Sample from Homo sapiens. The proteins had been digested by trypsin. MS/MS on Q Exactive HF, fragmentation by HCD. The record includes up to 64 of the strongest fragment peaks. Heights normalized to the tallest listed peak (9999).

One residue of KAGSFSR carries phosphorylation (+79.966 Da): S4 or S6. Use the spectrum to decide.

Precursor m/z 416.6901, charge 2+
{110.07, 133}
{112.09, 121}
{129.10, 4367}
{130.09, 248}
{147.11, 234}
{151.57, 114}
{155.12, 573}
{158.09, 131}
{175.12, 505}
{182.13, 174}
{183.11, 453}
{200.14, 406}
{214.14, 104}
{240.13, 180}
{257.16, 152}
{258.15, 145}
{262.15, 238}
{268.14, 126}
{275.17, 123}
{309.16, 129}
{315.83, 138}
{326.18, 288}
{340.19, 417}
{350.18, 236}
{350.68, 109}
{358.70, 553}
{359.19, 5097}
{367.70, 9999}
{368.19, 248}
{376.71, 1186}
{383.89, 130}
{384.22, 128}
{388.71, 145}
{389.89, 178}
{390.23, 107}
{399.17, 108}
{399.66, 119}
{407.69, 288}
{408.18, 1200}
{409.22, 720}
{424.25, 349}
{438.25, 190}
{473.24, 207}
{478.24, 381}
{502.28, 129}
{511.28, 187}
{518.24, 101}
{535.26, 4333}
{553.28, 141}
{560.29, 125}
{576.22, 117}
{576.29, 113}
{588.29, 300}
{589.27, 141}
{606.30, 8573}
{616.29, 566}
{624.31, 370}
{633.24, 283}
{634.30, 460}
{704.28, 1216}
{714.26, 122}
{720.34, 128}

Putting the modification on S4 matches y2 at 262.15 and y3 at 409.22; putting it on S6 does not. Modification site S4, peptide KAGS(+79.97)FSR.

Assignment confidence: very strong, 99%
Labelled peaks: 112.09 = imm R-NH3, 158.09 = y1-NH3, 175.12 = y1, 182.13 = b2-H2O, 183.11 = b2-NH3, 200.14 = b2, 240.13 = b3-NH3, 257.16 = b3, 262.15 = y2, 268.14 = y5-H3PO4²⁺, 326.18 = b4-H3PO4, 367.70 = prec-H3PO4²⁺, 407.69 = prec-H2O²⁺, 408.18 = prec-NH3²⁺, 409.22 = y3, 478.24 = y4-H3PO4, 535.26 = y5-H3PO4, 560.29 = b6-H3PO4, 576.22 = y4, 606.30 = y6-H3PO4, 633.24 = y5, 704.28 = y6